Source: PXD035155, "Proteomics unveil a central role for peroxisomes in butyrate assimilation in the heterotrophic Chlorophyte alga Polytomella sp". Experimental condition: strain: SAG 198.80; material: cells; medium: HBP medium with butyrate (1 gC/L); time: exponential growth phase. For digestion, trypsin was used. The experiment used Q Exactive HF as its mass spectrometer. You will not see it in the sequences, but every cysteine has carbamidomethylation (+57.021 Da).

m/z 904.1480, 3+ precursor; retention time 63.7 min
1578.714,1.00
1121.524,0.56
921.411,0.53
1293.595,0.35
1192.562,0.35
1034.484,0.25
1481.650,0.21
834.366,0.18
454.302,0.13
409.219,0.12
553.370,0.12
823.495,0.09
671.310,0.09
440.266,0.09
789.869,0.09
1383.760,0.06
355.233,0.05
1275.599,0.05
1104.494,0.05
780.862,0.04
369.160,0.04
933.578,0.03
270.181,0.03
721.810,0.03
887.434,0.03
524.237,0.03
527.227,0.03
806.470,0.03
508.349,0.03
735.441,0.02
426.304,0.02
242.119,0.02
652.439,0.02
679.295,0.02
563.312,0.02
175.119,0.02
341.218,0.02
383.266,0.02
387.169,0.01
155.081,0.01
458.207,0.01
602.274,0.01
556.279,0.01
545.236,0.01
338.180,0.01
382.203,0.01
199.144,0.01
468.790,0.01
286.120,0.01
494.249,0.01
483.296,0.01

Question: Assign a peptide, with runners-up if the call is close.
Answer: VVALAVVNGLPVPGMTASLSYFDAYR
Estimated confidence: confident, 99%
Alternative assignments: nothing close

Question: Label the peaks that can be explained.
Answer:
internal-PG: 155.081
y1+: 175.119
b2+: 199.144
b3+: 270.181
internal-PGM: 286.120
y2+: 338.180
internal-VALA: 355.233
b4+: 383.266
internal-PGMT: 387.169
y3+: 409.219
a5+: 426.304
b5+: 454.302
internal-PGMTA: 458.207
y4+: 524.237
internal-PGMTAS: 545.236
b6+: 553.370
b7+: 652.439
y5+: 671.310
y14-H2O++: 780.862
y14++: 789.869
b9-NH3+: 806.470
b9+: 823.495
y6+: 834.366
y7+: 921.411
y8+: 1034.484
y9-NH3+: 1104.494
y9+: 1121.524
y10+: 1192.562
y11-H2O+: 1275.599
y11+: 1293.595
y13+: 1481.650
y14+: 1578.714